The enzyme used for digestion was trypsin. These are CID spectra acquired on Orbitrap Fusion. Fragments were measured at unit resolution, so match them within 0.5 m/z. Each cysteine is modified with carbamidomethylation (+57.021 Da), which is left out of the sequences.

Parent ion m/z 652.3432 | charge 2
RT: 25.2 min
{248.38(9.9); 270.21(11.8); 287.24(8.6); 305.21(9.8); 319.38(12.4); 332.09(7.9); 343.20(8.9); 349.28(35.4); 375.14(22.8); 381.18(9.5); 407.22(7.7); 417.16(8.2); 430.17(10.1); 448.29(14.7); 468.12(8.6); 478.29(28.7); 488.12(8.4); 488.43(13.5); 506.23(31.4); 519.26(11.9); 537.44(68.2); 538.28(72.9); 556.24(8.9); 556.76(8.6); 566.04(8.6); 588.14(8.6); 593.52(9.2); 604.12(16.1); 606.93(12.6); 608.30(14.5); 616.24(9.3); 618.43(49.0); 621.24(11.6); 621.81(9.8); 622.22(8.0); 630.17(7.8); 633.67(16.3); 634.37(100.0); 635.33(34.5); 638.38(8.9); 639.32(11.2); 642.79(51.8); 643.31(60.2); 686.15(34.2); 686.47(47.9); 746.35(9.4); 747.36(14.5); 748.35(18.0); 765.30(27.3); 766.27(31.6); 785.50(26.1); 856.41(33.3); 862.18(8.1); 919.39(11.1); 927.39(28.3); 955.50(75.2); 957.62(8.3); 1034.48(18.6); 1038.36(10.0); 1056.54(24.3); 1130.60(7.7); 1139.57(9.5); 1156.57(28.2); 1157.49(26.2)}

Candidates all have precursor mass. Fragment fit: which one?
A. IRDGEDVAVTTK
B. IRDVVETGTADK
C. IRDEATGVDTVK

Chosen: A (IRDGEDVAVTTK).

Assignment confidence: 99%
Labelled peaks: b2 at 270.21 | y3-NH3 at 332.09 | y3 at 349.28 | y4 at 448.29 | y5 at 519.26 | y6 at 618.43 | p-H2O++ at 643.31 | b6 at 686.47 | b7 at 785.50 | b8 at 856.41 | y9 at 919.39 | b9 at 955.50 | y10 at 1034.48 | b10 at 1056.54 | b11-H2O at 1139.57